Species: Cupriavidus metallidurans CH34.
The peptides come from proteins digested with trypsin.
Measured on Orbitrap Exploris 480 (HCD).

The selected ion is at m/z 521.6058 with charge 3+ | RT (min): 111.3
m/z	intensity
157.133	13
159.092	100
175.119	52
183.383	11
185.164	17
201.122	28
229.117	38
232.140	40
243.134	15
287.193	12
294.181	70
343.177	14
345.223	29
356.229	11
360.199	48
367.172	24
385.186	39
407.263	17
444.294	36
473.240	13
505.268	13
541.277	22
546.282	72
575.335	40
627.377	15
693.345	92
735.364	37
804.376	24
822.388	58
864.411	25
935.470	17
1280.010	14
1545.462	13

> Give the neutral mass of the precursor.
1561.796 Da, where the mass equals 3 times (m/z − 1.00728).

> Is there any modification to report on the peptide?
Yes: carbamidomethylation on C9.

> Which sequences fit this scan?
{"LASNSLLEC[Carbamidomethyl]MVIGR": "99%"}

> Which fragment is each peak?
m/z 157.133: a2
m/z 175.119: y1
m/z 232.140: y2
m/z 345.223: y3
m/z 444.294: y4
m/z 473.240: b5
m/z 575.335: y5
m/z 735.364: y6
m/z 864.411: y7